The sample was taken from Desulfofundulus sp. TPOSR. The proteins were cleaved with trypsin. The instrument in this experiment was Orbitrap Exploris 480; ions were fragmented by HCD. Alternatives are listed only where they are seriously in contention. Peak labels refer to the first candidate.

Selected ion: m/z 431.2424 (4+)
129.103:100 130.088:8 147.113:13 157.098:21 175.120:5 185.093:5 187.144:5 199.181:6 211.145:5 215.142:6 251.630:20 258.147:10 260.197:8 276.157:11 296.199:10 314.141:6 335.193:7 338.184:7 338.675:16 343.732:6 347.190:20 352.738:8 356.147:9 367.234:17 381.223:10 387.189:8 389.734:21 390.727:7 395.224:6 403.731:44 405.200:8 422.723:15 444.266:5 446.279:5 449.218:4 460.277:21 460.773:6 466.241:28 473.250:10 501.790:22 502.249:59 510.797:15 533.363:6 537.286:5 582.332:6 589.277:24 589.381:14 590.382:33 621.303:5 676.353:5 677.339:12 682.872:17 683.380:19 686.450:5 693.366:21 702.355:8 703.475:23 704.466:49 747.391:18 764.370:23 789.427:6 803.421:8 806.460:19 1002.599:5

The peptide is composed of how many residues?
It has 15 residues.

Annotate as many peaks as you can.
{"y1": 147.113, "y2": 276.157, "y3": 405.200, "y4": 502.249, "y4 2+": 251.630, "y5": 589.277, "y6": 702.355, "y7": 803.421, "b2": 258.147, "b6": 693.366, "b6 2+": 347.190, "b7": 806.460, "b7 2+": 403.731, "b8 2+": 460.277, "b9 2+": 510.797, "y1-H2O": 129.103, "y1-NH3": 130.088, "y3-H2O": 387.189, "b6-NH3": 676.353, "b6-H2O 2+": 338.184, "b6-NH3 2+": 338.675, "b7-NH3": 789.427, "b7-NH3 2+": 395.224, "b9-H2O 2+": 501.790, "int. PEE": 356.147}

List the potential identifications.
KEHGLQIITLSPEEK, confident

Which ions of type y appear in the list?
y1, y2, y3, y4, y5, y6 and y7.

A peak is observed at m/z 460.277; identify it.
The peak at m/z 460.277 is assigned to b8 2+, which represents the first 8 residues (KEHGLQII), charge 2+.

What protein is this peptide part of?
TRAP-type C4-dicarboxylate transport system, substrate-binding protein (SAMN02745219_00230, A0A1M6APT6, Desulfofundulus thermosubterraneus), residues 296 to 310.

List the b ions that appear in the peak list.
b2, b6, b7, b8 and b9.